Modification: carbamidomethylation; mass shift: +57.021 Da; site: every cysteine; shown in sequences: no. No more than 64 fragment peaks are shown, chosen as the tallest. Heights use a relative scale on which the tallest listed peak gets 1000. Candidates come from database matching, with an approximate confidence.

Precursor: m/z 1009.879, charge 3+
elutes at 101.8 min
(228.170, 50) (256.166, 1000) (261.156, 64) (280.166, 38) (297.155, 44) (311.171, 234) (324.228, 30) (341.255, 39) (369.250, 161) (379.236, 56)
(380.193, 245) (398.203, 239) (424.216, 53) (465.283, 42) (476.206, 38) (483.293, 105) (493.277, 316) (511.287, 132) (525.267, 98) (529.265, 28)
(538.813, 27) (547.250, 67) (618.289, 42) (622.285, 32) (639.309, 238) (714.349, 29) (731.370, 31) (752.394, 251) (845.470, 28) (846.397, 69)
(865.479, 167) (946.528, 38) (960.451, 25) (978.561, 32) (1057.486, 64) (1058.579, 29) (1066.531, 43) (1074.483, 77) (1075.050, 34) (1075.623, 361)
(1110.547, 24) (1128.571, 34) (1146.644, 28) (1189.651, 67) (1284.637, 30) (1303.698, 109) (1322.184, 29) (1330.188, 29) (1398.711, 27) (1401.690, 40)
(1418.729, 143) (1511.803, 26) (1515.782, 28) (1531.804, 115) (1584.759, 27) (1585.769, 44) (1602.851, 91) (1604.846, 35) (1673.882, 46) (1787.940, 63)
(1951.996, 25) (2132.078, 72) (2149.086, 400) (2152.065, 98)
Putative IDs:
#1 (carb)-VLIPVNSIPTYNAALDNNPLLLNTYNK: near certain
Mods: carbamylation on the N-terminus
Formula: C137H219N35O42
Calculated monoisotopic mass: 3026.6077 Da
Taxon: Homo sapiens
Stretches of unproven order: V1-L2, P4-I8, P9-Y11, N26-K27
Fragment assignments:
m/z 228.170: a2
m/z 256.166: b2
m/z 261.156: y2
m/z 311.171: internal-PVN
m/z 324.228: internal-LIP
m/z 341.255: a3
m/z 369.250: b3
m/z 398.203: internal-PVNS
m/z 424.216: y3
m/z 511.287: internal-PVNSI
m/z 525.267: y4
m/z 547.250: internal-PTYNA
m/z 618.289: internal-PTYNAA
m/z 622.285: y5-NH3
m/z 639.309: y5
m/z 752.394: y6
m/z 865.479: y7
m/z 978.561: y8
m/z 1058.579: y9-NH3
m/z 1066.531: y19-NH3++
m/z 1075.050: y19++
m/z 1075.623: y9
m/z 1189.651: y10
m/z 1303.698: y11
m/z 1330.188: y24++
m/z 1401.690: y12-NH3
m/z 1418.729: y12
m/z 1531.804: y13
m/z 1602.851: y14
m/z 1673.882: y15
m/z 1787.940: y16
m/z 2132.078: y19-NH3
m/z 2149.086: y19

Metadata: The sample was taken from Homo sapiens. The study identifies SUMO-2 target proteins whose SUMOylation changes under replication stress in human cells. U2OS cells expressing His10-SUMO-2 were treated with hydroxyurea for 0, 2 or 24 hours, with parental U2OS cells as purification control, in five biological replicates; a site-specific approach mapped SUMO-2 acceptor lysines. Experimental condition: strain: U2OS; treatment: hydroxyurea; time: 24 h; extract: His10-SUMO-2 conjugate purification (denaturing). For digestion, trypsin was used. Fragmentation by HCD.